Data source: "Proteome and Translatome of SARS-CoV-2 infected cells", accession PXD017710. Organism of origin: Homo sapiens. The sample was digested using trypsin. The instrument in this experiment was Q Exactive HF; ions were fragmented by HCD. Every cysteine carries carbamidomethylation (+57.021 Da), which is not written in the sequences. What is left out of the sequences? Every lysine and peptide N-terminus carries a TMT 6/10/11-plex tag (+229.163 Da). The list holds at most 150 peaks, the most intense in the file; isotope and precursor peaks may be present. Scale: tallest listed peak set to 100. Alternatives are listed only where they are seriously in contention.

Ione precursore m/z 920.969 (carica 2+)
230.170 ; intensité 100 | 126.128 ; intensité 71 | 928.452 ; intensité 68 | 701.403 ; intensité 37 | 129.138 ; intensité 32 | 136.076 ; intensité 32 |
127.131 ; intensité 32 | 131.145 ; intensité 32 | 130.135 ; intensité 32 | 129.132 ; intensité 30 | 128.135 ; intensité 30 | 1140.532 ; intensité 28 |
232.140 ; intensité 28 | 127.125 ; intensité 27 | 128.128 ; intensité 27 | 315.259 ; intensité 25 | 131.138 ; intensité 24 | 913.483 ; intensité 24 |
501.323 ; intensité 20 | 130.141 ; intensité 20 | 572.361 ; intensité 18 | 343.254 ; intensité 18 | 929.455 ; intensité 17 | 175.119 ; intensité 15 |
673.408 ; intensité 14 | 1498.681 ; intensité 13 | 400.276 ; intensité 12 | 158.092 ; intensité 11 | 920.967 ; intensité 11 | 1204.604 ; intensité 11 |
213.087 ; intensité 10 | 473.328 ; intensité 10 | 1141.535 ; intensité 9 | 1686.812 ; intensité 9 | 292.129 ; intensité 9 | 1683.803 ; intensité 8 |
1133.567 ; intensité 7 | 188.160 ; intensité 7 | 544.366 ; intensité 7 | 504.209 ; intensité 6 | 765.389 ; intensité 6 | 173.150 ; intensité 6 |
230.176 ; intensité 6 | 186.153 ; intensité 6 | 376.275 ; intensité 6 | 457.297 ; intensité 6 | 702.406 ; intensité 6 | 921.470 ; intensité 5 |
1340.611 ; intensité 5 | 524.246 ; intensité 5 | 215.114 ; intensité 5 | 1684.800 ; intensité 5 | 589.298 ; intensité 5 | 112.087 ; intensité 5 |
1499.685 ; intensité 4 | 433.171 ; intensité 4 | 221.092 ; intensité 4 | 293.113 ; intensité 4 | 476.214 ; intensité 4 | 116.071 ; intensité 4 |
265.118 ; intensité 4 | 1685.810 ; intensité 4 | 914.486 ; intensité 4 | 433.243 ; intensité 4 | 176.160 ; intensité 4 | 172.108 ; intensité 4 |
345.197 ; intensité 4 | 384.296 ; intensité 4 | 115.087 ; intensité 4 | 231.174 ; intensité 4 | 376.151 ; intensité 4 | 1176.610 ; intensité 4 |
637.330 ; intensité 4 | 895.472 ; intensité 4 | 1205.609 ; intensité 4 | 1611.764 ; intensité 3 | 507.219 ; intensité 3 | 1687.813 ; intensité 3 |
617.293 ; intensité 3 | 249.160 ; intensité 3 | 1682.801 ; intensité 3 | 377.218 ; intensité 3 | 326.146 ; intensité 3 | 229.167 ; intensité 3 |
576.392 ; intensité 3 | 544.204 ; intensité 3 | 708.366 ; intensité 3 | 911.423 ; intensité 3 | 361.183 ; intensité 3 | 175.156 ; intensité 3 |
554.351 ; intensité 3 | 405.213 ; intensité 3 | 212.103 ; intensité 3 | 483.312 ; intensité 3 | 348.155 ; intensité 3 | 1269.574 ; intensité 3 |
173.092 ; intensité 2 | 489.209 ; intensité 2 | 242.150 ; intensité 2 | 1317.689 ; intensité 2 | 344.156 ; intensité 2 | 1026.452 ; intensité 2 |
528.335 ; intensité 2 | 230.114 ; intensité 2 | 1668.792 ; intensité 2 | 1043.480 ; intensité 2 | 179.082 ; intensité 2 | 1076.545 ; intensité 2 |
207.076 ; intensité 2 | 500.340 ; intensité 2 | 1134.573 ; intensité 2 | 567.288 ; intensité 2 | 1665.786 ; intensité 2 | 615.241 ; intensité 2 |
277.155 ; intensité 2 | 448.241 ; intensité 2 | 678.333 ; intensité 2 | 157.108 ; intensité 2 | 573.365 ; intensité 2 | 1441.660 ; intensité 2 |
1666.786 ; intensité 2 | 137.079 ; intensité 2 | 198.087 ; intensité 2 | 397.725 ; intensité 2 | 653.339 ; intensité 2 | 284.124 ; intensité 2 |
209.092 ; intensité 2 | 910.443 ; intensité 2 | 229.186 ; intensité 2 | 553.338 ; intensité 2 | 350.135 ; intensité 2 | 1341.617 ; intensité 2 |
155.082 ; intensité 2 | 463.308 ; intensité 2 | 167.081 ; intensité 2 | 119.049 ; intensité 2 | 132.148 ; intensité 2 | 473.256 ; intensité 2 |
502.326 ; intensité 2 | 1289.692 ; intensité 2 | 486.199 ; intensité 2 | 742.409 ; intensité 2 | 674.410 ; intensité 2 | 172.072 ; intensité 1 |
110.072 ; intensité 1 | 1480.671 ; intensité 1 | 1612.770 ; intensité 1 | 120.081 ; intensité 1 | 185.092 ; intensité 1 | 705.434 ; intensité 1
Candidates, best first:
1. IGTAEPDYGALYEGR, probability 0.99
Elemental formula: C79[13C]4H126N19[15N]O27
Calculated mass: 1839.9206 Da
Share of listed intensity explained: 85%
Protein: 1-phosphatidylinositol 4,5-bisphosphate phosphodiesterase gamma-1 (PLCG1, P19174)
Protein positions: 764-778
Organism: Homo sapiens
Measured neutral mass: 1839.923 Da
Peak labels: 230.170 = cleaved tag; 126.128 = tag reporter; 928.452 = y8; 701.403 = b5; 129.138 = tag reporter; 136.076 = immonium Y; 127.131 = tag reporter; 131.145 = tag reporter; 130.135 = tag reporter; 129.132 = tag reporter; 128.135 = tag reporter; 1140.532 = y10; 232.140 = y2; 127.125 = tag reporter; 128.128 = tag reporter; 315.259 = a1; 131.138 = tag reporter; 913.483 = b7; 501.323 = b3; 130.141 = tag reporter; 572.361 = b4; 343.254 = b1; 929.455 = y8 isotope; 175.119 = y1; 673.408 = a5; 1498.681 = y14; 400.276 = b2; 158.092 = y1-NH3; 920.967 = p++; 1204.604 = b10; 213.087 = int. PD; 473.328 = a3; 1141.535 = y10 isotope; 292.129 = int. YGA; 1133.567 = b9; 544.366 = a4; 504.209 = int. PDYGA; 765.389 = y7; 702.406 = b5 isotope; 921.470 = p++ isotope; 1340.611 = y12; 524.246 = y4; 215.114 = y2-NH3; 112.087 = immonium R-NH3; 1499.685 = y14 isotope; 433.171 = int. PDYG; 221.092 = int. YG; 293.113 = int. YE; 265.118 = int. YE-CO; 914.486 = b7 isotope; 231.174 = cleaved tag isotope; 376.151 = int. PDY; 1176.610 = a10; 637.330 = y5; 895.472 = b7-H2O; 1205.609 = b10 isotope; 507.219 = y4-NH3; 617.293 = int. PDYGAL; 249.160 = int. LY-CO; 708.366 = y6; 911.423 = y8-NH3; 361.183 = y3; 554.351 = b4-H2O; 405.213 = int. YGAL; 212.103 = int. GTA-H2O; 483.312 = b3-H2O; 1269.574 = y11; 173.092 = int. TA; 242.150 = int. GAL; 1317.689 = b11; 344.156 = y3-NH3; 1026.452 = y9-NH3; 230.114 = int. GTA; 1043.480 = y9; 1076.545 = b8; 1134.573 = b9 isotope; 277.155 = int. LY; 157.108 = y1-H2O; 573.365 = b4 isotope; 1441.660 = y13; 137.079 = immonium Y isotope; 910.443 = y8-H2O; 350.135 = int. YEG; 1341.617 = y12 isotope; 155.082 = int. TA-H2O; 132.148 = tag reporter isotope; 502.326 = b3 isotope; 1289.692 = a11; 674.410 = a5 isotope; 1480.671 = y14-H2O; 185.092 = int. PD-CO